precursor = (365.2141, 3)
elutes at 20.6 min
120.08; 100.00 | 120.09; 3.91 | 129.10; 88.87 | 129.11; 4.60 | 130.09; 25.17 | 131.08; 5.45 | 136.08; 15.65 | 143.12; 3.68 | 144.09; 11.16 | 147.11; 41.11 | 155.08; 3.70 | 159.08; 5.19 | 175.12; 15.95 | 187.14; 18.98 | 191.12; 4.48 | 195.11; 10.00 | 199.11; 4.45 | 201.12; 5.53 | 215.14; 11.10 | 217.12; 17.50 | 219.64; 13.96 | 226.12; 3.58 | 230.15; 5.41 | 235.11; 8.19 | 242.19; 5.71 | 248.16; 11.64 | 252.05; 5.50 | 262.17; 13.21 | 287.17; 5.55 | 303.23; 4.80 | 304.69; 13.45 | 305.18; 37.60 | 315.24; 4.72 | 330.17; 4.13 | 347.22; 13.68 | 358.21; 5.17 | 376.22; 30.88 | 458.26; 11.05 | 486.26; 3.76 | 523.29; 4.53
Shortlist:
1) IKTIDFAGTK 0.99
PTMs: none; Monoisotopic mass: 1092.6179 Da; Error: +2.3 ppm; Bond coverage: 6 of 9; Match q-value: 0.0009; From protein: Ketol-acid reductoisomerase, mitochondrial (AA0117_g5311, A0A177DJC9); Neutral mass: 1092.620 Da; Peptide ends: one end was not made by the enzyme; Order not fixed by the main ion series: I1-K2, T3-D5
Peak assignments:
| m/z | ion |
|---|---|
| 120.08 | imm. F |
| 129.10 | y1-H2O |
| 130.09 | y1-NH3 |
| 131.08 | int. GT-CO |
| 144.09 | y3-H2O++ |
| 147.11 | y1 |
| 159.08 | int. GT |
| 187.14 | int. TI-CO |
| 215.14 | int. TI |
| 230.15 | y2-H2O |
| 242.19 | b2 |
| 248.16 | y2 |
| 287.17 | y3-H2O |
| 305.18 | y3 |
| 315.24 | a3 |
| 330.17 | int. TID |
| 358.21 | y4-H2O |
| 376.22 | y4 |
| 458.26 | int. KTID |
| 523.29 | y5 |

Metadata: Live conidia washed in ammonium bicarbonate, shaved with trypsin for 5 min, filtered and dried; secreted proteins purified by C4 SPE and digested. Nano-RSLC C18 reversed-phase, Q Exactive Plus/HF, positive mode, Top10 DDA with HCD. Sample conditions: organism: Alternaria alternata; material: resting conidia. Enzymatic digestion was performed using trypsin.